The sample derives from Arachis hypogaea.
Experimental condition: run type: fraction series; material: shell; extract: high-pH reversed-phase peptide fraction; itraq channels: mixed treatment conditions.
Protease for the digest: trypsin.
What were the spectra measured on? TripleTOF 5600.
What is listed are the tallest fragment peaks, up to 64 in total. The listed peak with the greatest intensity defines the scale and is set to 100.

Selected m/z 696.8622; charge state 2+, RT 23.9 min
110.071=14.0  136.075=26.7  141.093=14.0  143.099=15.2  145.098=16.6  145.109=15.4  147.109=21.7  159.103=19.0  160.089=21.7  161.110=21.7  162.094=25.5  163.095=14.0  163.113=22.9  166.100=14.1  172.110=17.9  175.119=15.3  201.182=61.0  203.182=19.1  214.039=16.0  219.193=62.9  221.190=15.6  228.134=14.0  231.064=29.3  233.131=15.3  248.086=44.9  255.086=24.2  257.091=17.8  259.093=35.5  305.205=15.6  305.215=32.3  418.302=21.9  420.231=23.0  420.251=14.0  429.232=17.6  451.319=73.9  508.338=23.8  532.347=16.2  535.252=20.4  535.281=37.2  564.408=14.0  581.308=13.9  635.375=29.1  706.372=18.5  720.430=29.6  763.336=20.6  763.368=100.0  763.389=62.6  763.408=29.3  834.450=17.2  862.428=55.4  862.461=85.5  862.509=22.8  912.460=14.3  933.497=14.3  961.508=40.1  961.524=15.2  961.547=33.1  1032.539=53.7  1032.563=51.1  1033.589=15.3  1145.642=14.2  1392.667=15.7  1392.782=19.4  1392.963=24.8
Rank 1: [iTRAQ8plex]-DDIDVVAIND (very high)
Precursor error: +0.8 ppm
Measured neutral mass: 1391.710 Da
Order taken from the database: D2-D4, N9-D10
Fragment annotation:
248.086 → y2
420.231 → b1
763.368 → b4
862.461 → b5
961.508 → b6
1032.563 → b7
1145.642 → b8
231.064 → y2-NH3
834.450 → a5